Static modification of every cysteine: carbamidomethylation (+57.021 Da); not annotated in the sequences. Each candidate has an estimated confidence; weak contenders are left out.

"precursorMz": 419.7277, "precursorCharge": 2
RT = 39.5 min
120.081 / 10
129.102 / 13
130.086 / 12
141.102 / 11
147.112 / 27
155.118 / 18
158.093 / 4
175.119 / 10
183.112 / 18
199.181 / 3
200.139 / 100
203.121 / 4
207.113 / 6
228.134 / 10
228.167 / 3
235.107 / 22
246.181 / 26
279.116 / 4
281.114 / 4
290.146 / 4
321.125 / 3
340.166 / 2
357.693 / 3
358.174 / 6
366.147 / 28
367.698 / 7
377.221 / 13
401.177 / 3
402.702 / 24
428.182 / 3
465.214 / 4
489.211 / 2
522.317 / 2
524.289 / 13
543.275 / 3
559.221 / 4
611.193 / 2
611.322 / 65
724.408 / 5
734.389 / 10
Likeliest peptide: NISFMVK, confident, 99%
Chemical formula: C38H63N9O10S | Theoretical neutral mass: 837.4419 Da | Precursor error: -1.2 ppm | Intensity explained: 70% | Bond coverage: 6 of 6 | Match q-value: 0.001 | Neutral mass: 837.441 Da | Order taken from the database: none
Matched peaks:
imm F	120.081
y1-H2O	129.102
y1-NH3	130.086
y1	147.112
a2	200.139
internal SF-CO	207.113
b2	228.134
internal SF	235.107
y2	246.181
internal FM	279.116
internal SFM	366.147
y3	377.221
internal SFMV	465.214
y4	524.289
y5	611.322
y6	724.408

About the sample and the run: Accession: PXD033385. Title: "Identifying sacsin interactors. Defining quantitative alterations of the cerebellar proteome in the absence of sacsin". The study covers Homo sapiens and Mus musculus. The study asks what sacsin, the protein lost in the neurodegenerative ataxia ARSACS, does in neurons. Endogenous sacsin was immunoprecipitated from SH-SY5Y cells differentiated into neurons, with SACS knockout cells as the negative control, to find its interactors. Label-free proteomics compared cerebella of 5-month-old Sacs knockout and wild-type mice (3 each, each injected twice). Conditions of this sample: strain: C57BL/6; material: cerebellum; genotype: wild type; extract: whole tissue lysate (8 M urea); method: Orbitrap Exploris 480. Digestion enzyme: trypsin. Fragmentation: HCD.